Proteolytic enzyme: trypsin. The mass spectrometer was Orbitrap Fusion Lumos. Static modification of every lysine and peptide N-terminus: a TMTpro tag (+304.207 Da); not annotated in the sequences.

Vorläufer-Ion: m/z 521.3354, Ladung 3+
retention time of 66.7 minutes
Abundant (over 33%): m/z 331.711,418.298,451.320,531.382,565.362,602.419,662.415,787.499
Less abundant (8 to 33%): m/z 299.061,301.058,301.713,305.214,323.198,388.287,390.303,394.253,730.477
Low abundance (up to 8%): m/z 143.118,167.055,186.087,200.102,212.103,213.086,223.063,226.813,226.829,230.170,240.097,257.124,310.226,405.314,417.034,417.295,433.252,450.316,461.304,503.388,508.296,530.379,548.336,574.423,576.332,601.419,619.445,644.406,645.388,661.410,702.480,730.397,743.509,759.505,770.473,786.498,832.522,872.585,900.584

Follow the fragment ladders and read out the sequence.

The precursor ion at m/z 521.3354 carries charge 3+, so its neutral mass is 1560.984 Da.

y ladder (C-terminus first), start = water + proton (19.018):
y1 451.320: +432.302 = K(+304.21)
y2 565.362: +114.042 = N
y3 662.415: +97.053 = P
y5 832.522: +170.107 = a mass that would fit A + V, or G + L/I
Last y ion to whole peptide (MH+): 729.47 = an unresolved gap

b-ion ladder, read starting at the N-terminus, from a single proton (1.007):
b1 418.298: +417.291 = L/I with the terminal +304.21
b2 531.382: +113.084 = L/I
b3 602.419: +71.037 = A
b4 730.477: +128.058 = Q
b5 787.499: +57.022 = G
b6 900.584: +113.085 = L/I
Going from the last b ion to the whole peptide (MH+ minus water): 643.40 = an unresolved gap

Peptide match LIAQGLPNK; calc. mass 1560.985 Da. Telling L from I takes more than these masses.

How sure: secure, 99%
Annotation:
186.087  internal QG
200.102  internal AQ
212.103  internal PN
257.124  internal AQG
305.214  tag ion
323.198  y3-17^2
331.711  y3^2
390.303  a1
418.298  b1
451.320  y1
503.388  a2
531.382  b2
548.336  y2-17
565.362  y2
574.423  a3
602.419  b3
644.406  y3-18
645.388  y3-17
662.415  y3
702.480  a4
730.477  b4
759.505  a5
770.473  b5-17
787.499  b5
832.522  y5
872.585  a6
900.584  b6